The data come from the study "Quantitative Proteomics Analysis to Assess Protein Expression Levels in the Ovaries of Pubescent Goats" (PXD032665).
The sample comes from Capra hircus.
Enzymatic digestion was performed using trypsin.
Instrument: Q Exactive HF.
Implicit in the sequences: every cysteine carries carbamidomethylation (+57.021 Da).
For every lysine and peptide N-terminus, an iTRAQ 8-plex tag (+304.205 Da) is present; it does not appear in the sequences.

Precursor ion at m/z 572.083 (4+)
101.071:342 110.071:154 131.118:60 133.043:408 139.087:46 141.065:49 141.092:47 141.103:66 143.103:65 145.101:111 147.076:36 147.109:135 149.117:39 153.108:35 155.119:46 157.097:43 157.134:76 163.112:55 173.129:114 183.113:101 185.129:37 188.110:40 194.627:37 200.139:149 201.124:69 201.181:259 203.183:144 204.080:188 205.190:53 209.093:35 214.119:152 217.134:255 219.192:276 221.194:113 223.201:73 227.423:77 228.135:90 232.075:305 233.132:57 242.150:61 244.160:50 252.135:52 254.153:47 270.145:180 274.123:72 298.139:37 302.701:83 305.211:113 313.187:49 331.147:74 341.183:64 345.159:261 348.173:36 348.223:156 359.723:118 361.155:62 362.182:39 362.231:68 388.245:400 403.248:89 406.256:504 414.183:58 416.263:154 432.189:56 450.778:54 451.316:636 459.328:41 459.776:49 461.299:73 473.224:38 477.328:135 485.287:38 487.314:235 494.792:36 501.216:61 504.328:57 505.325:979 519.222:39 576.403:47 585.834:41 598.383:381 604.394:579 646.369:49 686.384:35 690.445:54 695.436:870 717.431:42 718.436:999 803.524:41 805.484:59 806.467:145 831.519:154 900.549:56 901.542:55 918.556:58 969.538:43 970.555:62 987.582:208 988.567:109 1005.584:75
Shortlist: {"TVVNISSICALQPFK": "very strong, 99%"}
Formula: C89[13C]14H173N25[15N]2O28S; Share of listed intensity explained: 65%; Cleavages seen: 10 of 14; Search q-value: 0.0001; Protein's organism: Capra hircus; Observed mass: 2284.303 Da
Explained peaks: 101.07 [Imm-Q]; 133.04 [Imm-C(cam)]; 157.13 [int. AL-CO]; 173.13 [int. IS-CO]; 183.11 [int. IS-H2O]; 185.13 [int. AL]; 200.14 [int. NI-CO]; 201.12 [int. IS]; 204.08 [int. CA-CO]; 214.12 [int. VN]; 228.14 [int. NI]; 232.08 [int. CA]; 242.15 [int. LQ]; 274.12 [int. IC]; 305.21 [intact tag]; 313.19 [int. VVN]; 345.16 [int. ICA]; 348.22 [y3 2+]; 406.26 [b1]; 432.19 [int. SICA]; 451.32 [y1]; 477.33 [a2]; 487.31 [b2-H2O]; 505.33 [b2]; 576.40 [a3]; 598.38 [y2]; 604.39 [b3]; 690.45 [a4]; 695.44 [y3]; 718.44 [b4]; 803.52 [a5]; 805.48 [y4-H2O]; 806.47 [y4-NH3]; 831.52 [b5]; 900.55 [b6-H2O]; 918.56 [b6]; 987.58 [b7-H2O]; 1005.58 [b7]